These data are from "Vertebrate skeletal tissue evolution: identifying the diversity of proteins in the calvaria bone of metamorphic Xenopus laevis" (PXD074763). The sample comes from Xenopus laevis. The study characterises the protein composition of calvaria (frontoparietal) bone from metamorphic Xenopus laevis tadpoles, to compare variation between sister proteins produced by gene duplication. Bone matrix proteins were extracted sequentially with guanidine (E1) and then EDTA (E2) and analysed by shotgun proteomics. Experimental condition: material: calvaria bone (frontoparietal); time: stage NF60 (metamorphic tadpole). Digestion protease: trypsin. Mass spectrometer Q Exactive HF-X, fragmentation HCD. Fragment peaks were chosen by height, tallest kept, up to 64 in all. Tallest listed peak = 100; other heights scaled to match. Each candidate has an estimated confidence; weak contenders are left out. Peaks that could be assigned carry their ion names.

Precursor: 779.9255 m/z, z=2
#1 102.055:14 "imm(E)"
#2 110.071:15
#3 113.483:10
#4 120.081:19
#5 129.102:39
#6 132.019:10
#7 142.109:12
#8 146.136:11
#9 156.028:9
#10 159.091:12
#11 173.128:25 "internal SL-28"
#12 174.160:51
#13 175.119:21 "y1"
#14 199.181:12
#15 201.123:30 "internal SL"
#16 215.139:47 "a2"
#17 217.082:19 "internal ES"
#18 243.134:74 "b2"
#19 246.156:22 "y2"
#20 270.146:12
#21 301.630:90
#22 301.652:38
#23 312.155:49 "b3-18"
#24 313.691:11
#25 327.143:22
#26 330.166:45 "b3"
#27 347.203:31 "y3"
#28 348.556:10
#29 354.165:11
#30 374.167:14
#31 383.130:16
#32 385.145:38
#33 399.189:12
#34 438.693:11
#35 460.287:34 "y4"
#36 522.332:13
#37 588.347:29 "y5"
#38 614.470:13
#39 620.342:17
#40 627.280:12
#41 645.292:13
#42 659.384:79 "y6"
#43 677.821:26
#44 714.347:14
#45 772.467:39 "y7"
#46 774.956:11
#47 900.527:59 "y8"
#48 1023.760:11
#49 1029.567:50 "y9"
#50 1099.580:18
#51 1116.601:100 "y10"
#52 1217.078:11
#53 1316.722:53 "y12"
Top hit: LESLSEQLAQLTAR (0.99)
PTMs: none; Formula: C66H115N19O24; Cleavages seen: 12 of 13; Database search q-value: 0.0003; Source protein: Matrilin-4 isoform X1 (matn4.L, A0A8J0TTZ6); Residues whose order the peaks leave open: L1-E2